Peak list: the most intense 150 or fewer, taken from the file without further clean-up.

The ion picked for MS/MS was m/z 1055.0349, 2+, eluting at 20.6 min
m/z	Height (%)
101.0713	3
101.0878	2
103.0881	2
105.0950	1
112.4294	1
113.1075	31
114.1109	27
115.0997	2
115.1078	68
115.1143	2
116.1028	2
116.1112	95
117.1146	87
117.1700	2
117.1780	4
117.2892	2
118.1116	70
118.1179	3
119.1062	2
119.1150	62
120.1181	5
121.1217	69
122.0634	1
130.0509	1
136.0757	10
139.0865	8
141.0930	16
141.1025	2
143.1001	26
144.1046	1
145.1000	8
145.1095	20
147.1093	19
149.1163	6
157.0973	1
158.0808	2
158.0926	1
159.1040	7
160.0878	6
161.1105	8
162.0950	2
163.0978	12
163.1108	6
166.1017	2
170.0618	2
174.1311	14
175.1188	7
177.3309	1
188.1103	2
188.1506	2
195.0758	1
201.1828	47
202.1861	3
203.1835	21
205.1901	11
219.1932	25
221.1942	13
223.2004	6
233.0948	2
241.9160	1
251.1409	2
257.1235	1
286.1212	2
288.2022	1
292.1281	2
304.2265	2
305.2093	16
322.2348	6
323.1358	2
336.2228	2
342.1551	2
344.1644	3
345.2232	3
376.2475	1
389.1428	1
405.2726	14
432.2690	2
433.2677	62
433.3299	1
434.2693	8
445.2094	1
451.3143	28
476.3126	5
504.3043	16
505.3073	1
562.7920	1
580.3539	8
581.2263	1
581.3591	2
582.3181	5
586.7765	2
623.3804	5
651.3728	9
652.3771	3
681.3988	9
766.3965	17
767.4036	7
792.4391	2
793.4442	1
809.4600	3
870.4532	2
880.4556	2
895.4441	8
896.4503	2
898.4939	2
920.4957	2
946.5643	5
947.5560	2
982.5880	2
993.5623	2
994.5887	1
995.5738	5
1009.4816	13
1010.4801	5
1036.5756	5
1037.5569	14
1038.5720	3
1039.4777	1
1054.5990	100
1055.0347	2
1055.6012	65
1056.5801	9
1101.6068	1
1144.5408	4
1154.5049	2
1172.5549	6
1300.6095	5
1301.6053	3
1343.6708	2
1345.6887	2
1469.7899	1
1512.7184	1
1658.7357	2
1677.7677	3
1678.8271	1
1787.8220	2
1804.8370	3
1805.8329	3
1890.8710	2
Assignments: {"451.3143": "y1", "580.3539": "y2", "681.3988": "y3", "809.4600": "y4", "1343.6708": "y8", "433.2677": "b1", "504.3043": "b2", "651.3728": "b3", "766.3965": "b4", "895.4441": "b5", "1009.4816": "b6", "1172.5549": "b7", "1300.6095": "b8", "1658.7357": "b11", "792.4391": "y4-NH3", "920.4957": "y5-NH3", "405.2726": "a1", "476.3126": "a2", "623.3804": "a3", "1144.5408": "a7", "1055.0347": "parent²⁺", "101.0713": "imm(Q)", "136.0757": "imm(Y)", "305.2093": "tag ion", "113.1075": "tag reporter", "114.1109": "tag reporter", "115.1078": "tag reporter", "115.1143": "tag reporter", "116.1028": "tag reporter", "116.1112": "tag reporter", "117.1146": "tag reporter", "118.1116": "tag reporter", "118.1179": "tag reporter", "119.1062": "tag reporter", "119.1150": "tag reporter", "120.1181": "tag reporter", "121.1217": "tag reporter", "434.2693": "b1 M+1", "505.3073": "b2 M+1", "581.3591": "y2 M+1", "652.3771": "b3 M+1", "767.4036": "b4 M+1", "793.4442": "y4-NH3 M+1", "896.4503": "b5 M+1", "1010.4801": "b6 M+1", "1301.6053": "b8 M+1"}
Hits:
#1 [iTRAQ8plex]-QAFDENYQQTEK[iTRAQ8plex] [confident]
PTMs: an iTRAQ 8-plex tag on the N-terminus and an iTRAQ 8-plex tag on K12; Elemental formula: C78[13C]14H141N23[15N]2O31; Precursor error: -3.9 ppm; Bonds covered: 11 of 11; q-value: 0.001; Protein: gluconokinase (MAE_38500, B0JPU8); Residues: 162-173

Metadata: This one is from Microcystis aeruginosa. enzyme=trypsin. Which instrument and fragmentation? Q Exactive HF and HCD.